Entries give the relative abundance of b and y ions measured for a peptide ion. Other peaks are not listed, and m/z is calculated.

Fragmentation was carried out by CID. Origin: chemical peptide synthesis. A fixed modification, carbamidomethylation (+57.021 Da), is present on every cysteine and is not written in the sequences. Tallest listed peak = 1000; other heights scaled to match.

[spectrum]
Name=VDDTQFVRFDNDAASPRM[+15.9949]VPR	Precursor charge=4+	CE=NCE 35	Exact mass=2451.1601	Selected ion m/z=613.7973
m/z;height;label
186.124;3;y3++
215.103;1000;b2
257.815;17;y6+++
272.172;58;y2
286.825;15;y7+++
330.130;594;b3
337.692;3;y5++
371.240;28;y3
386.218;101;y6++
410.540;29;y11+++
429.734;171;y7++
431.177;559;b4
448.882;48;y12+++
465.253;455;y8++
481.241;372;b8++
518.276;132;y4
554.775;120;b9++
558.285;610;y10++
559.236;880;b5
615.306;37;y11++
645.638;65;b17+++
669.310;735;b11++
672.820;721;y12++
694.650;54;b18+++
706.304;505;b6
708.353;168;y18+++
726.823;709;b12++
746.354;306;y13++
762.342;100;b13++
771.429;73;y6
805.373;617;b7
824.405;49;y14++
841.376;39;b15++
858.461;21;y7
889.903;15;b16++
961.474;70;b8
1000.536;8;y9
1011.502;17;y17++
1041.471;13;b18++
1062.026;11;y18++
1108.542;33;b9
1139.531;4;b20++
1223.569;7;b10
1337.612;9;b11

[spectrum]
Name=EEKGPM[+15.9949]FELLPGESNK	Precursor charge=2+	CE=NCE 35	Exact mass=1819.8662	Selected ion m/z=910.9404
m/z;height;label
261.156;4;y2
348.188;57;y3
387.187;8;b3
444.209;21;b4
477.230;10;y4
534.252;38;y5
539.250;3;b9++
541.262;3;b5
567.295;1;y10++
631.305;1000;y6
644.318;3;b11++
688.297;12;b6
689.340;16;y12++
717.850;25;y13++
737.350;4;b13++
744.389;202;y7
781.898;398;y14++
835.365;19;b7
837.888;61;b15++
846.419;97;y15++
857.473;106;y8
964.408;19;b8
986.515;80;y9
1077.492;38;b9
1133.584;88;y10
1190.576;273;b10
1280.619;10;y11
1287.629;9;b11
1344.650;5;b12
1377.672;76;y12
1434.693;214;y13
1473.693;39;b13
1560.725;7;b14
1562.788;4;y14
1674.768;12;b15
1691.831;1;y15

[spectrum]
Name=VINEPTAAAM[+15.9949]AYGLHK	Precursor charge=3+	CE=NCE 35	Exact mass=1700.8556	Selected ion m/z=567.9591
m/z;height;label
199.132;1;y3++
213.160;58;b2
284.172;3;y2
309.174;1;y5++
327.203;12;b3
344.692;1;y6++
397.256;3;y3
418.210;4;y7++
453.729;4;y8++
454.277;6;y4
456.245;27;b4
489.247;14;y9++
553.298;23;b5
575.290;1;y11++
617.341;3;y5
623.816;171;y12++
654.346;1;b6
688.337;59;y13++
688.378;59;y6
725.383;1;b7
745.359;1000;y14++
778.382;6;b15++
796.420;2;b8
801.901;47;y15++
835.413;2;y7
867.457;1;b9
906.450;9;y8
977.487;3;y9
1048.524;1;y10
1085.530;1;b11
1246.625;1;y12
1248.593;1;b12
1305.614;1;b13

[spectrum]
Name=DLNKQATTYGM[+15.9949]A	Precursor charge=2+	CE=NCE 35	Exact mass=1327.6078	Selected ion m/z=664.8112
m/z;height;label
229.118;23;b2
237.090;92;y2
294.112;406;y3
335.680;4;b6++
343.161;68;b3
386.203;9;b7++
457.175;956;y4
471.256;104;b4
493.734;27;y9++
518.259;14;b9++
546.770;120;b10++
550.756;293;y10++
558.223;881;y5
599.315;206;b5
607.298;596;y11++
620.287;973;b11++
659.271;16;y6
670.352;97;b6
730.308;236;y7
771.400;881;b7
858.366;228;y8
872.447;917;b8
986.461;103;y9
1035.510;1000;b9
1092.532;167;b10
1100.504;75;y10

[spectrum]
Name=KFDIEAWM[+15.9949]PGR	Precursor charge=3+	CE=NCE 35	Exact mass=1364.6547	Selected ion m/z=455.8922
m/z;height;label
165.100;48;y3++
175.119;4;y1
232.140;18;y2
238.618;85;y4++
276.171;9;b2
317.166;21;b5++
329.193;822;y3
331.658;227;y5++
352.684;46;b6++
367.176;109;y6++
391.198;15;b3
431.697;112;y7++
445.724;339;b7++
476.229;302;y4
488.239;9;y8++
504.282;67;b4
519.242;1000;b8++
545.753;5;y9++
567.768;1;b9++
596.279;1;b10++
619.287;16;y10++
633.324;132;b5
662.308;66;y5
704.361;203;b6
733.345;27;y6
862.388;1;y7
890.441;70;b7
975.472;1;y8
1037.476;32;b8

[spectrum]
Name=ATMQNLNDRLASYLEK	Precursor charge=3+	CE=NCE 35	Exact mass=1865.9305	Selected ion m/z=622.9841
m/z;height;label
195.123;1;y3++
276.155;3;y2
304.133;4;b3
320.171;2;y5++
355.690;3;y6++
389.239;5;y3
412.232;1;y7++
432.191;29;b4
490.282;44;y8++
546.234;23;b5
547.796;42;y9++
552.303;12;y4
579.290;39;b10++
604.817;231;y10++
614.809;36;b11++
639.335;40;y5
658.325;1;b12++
659.318;17;b6
661.359;135;y11++
710.372;70;y6
718.381;449;y12++
739.856;6;b13++
782.410;702;y13++
796.398;6;b14++
823.456;10;y7
847.930;1000;y14++
860.920;19;b15++
888.388;9;b8
898.454;39;y15++
979.557;3;y8
1044.489;1;b9
1094.584;1;y9
1208.627;1;y10
1228.610;1;b11
1315.642;1;b12

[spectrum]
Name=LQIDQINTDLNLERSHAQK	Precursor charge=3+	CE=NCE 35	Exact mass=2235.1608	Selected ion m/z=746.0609
m/z;height;label
242.137;48;y4++
242.150;48;b2
275.171;2;y2
346.208;4;y3
355.234;15;b3
363.704;3;y6++
428.225;4;y7++
470.261;14;b4
483.267;5;y4
541.789;6;y9++
570.299;7;y5
598.320;38;b5
598.331;38;y10++
655.844;16;y11++
706.368;38;y12++
711.404;20;b6
726.401;20;y6
763.390;125;y13++
819.932;117;y14++
825.446;11;b7
855.443;9;y7
877.458;14;b15++
883.961;117;y15++
926.494;8;b8
941.474;443;y16++
968.527;14;y8
981.506;18;b17++
998.016;1000;y17++
1041.521;8;b9
1045.535;24;b18++
1062.046;10;y18++
1082.570;2;y9
1154.605;2;b10
1195.654;8;y10
1268.648;1;b11
1310.681;1;y11

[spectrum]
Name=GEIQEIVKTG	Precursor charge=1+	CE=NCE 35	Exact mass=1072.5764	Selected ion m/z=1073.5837
m/z;height;label
300.155;9;b3
305.182;9;y3
404.250;36;y4
428.214;25;b4
517.334;40;y5
557.257;125;b5
646.377;34;y6
670.341;302;b6
769.409;523;b7
774.436;17;y7
887.520;116;y8
897.504;45;b8
998.552;1000;b9
1016.562;4;y9

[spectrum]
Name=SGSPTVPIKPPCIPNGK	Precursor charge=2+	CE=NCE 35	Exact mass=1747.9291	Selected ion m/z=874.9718
m/z;height;label
318.177;4;y3
329.146;12;b4
415.230;189;y4
430.193;13;b5
441.729;22;y8++
505.776;13;y9++
528.314;29;y5
529.262;105;b6
531.303;9;b11++
562.318;3;y10++
610.845;47;y11++
611.318;24;b12++
626.314;7;b7
660.379;11;y12++
667.860;8;b13++
688.345;23;y6
710.903;25;y13++
716.387;24;b14++
739.398;32;b8
759.429;257;y14++
785.397;57;y7
831.456;55;y16++
867.493;170;b9
882.450;240;y8
964.546;11;b10
1010.545;93;y9
1061.599;7;b11
1123.629;18;y10
1220.682;1000;y11
1221.630;865;b12
1319.750;21;y12
1334.714;176;b13
1420.798;14;y13
1431.766;5;b14
1517.851;6;y14
1545.809;12;b15
1602.831;7;b16
1604.883;11;y15